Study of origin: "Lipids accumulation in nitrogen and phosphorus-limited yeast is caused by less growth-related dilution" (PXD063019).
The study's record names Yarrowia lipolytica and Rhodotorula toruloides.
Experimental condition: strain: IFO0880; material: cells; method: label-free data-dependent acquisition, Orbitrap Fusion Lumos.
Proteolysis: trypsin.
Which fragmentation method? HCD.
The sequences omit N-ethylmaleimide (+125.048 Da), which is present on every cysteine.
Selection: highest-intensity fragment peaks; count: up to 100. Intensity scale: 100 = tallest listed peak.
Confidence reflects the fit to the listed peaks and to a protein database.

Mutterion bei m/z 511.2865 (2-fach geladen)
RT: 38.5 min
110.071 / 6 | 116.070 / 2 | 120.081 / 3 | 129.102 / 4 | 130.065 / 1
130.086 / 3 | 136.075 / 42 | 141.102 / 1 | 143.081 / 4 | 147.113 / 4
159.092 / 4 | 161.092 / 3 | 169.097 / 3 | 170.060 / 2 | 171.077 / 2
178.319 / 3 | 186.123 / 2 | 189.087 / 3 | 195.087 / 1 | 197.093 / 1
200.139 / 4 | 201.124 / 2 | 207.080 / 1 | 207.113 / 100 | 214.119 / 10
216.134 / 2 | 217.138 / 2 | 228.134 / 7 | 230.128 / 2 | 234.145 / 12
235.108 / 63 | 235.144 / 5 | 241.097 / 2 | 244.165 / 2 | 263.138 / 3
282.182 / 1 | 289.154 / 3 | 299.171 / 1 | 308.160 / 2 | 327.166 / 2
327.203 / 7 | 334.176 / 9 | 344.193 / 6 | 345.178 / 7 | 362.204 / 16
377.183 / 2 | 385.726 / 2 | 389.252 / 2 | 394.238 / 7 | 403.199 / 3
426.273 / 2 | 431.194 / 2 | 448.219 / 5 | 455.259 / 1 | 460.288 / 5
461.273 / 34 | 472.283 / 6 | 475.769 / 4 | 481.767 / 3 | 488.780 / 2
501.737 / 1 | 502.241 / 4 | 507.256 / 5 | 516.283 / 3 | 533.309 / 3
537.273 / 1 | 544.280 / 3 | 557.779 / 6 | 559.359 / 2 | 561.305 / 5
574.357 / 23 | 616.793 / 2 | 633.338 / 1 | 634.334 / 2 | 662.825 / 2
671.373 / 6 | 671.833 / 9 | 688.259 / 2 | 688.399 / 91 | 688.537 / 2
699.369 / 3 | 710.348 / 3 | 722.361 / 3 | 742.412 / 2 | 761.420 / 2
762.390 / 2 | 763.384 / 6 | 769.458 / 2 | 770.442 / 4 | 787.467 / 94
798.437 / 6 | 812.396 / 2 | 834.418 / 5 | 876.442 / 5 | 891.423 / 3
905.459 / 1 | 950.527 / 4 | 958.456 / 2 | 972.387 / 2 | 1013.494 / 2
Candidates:
  AYVNIVQSK [99%]
Precursor mass error: -1.9 ppm; Explained intensity: 78%; Cleavages seen: 8 of 8; Stretches of unproven order: none
Labelled peaks: y1-H2O (129.102), y1-NH3 (130.086), Imm-Y (136.075), y1 (147.113), int VN-CO (186.123), int NI-CO (200.139), a2 (207.113), int VN (214.119), y2-H2O (216.134), int NI (228.134), y2 (234.145), b2 (235.108), int YV-CO (235.144), int YV (263.138), int VNI (327.203), b3 (334.176), y3-H2O (344.193), y3-NH3 (345.178), y3 (362.204), int YVN (377.183), y7-NH3^2+ (385.726), y7^2+ (394.238), int VNIV (426.273), b4-NH3 (431.194), b4 (448.219), int NIVQ (455.259), y4 (461.273), y8^2+ (475.769), a5 (533.309), b5-NH3 (544.280), b5 (561.305), y5 (574.357), y6-NH3 (671.373), y6 (688.399), y7-H2O (769.458), y7-NH3 (770.442), y7 (787.467), y8 (950.527)